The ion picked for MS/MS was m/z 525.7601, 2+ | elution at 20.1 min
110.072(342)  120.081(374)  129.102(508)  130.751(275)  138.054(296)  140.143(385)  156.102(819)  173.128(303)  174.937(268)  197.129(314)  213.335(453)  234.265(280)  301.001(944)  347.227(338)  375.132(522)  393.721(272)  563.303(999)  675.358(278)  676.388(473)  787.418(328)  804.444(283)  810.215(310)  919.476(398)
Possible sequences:
1. MDQISEK(lac)K | strong, 85%
PTMs: lactylation on K7
Error: -0.6 ppm
Matched intensity: 42%
Cleavages seen: 5 of 7
Precursor neutral mass: 1049.506 Da
Peaks accounted for:
347.23: y2
563.30: y4
676.39: y5
804.44: y6
919.48: y7
375.13: b3
129.10: y1-H2O
787.42: y6-NH3
393.72: y6-H2O 2+

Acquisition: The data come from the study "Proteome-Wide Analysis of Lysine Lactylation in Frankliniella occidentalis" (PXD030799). Organism(s): Frankliniella sp. BIOUG14947-G11. The sample: material: whole insect; extract: anti-lactyllysine immunoaffinity enrichment. Protease: trypsin. MS2 spectra: HCD, acquired on Q Exactive HF.